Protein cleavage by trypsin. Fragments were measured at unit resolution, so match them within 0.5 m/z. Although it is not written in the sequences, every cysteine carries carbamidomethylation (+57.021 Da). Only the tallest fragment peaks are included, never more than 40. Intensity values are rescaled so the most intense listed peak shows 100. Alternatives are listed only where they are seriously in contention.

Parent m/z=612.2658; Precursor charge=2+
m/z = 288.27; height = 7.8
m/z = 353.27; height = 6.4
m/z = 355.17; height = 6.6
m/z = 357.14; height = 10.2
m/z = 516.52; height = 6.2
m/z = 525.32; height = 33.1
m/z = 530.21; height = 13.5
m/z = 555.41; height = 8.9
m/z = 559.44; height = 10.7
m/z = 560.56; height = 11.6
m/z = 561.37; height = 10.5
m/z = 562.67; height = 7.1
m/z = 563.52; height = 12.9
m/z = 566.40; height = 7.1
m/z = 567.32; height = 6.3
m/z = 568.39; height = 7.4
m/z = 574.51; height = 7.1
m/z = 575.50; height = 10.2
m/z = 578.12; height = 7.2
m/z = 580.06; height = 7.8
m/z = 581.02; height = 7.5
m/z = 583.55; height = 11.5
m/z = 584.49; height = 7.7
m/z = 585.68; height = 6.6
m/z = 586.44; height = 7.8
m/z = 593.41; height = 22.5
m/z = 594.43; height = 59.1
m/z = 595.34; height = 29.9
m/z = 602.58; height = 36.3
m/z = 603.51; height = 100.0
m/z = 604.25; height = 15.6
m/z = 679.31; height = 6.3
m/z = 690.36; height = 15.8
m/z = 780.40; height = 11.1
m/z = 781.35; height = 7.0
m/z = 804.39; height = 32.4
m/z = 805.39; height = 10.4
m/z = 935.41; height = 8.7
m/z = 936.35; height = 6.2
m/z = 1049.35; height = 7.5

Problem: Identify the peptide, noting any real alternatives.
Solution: SSNMNCNQIR
Reliability: 0.99
Alternative assignments: none in contention

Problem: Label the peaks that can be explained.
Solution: 288.27 [y2], 525.32 [y8^2], 530.21 [y4], 603.51 [parent-18^2], 604.25 [parent-17^2], 690.36 [y5], 804.39 [y6], 805.39 [y6 iso1], 935.41 [y7], 936.35 [b8]

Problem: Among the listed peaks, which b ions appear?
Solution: b8.

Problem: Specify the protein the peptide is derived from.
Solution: Lysosomal-associated transmembrane protein 4A (CGI_10026387, K1QAW2), residues 246 to 255; the same sequence is also encoded elsewhere (other genes: 3).

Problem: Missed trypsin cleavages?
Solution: There are none.

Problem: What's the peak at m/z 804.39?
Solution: The ion at m/z 804.39 is y6, corresponding to the last 6 residues (NCNQIR), charge 1+.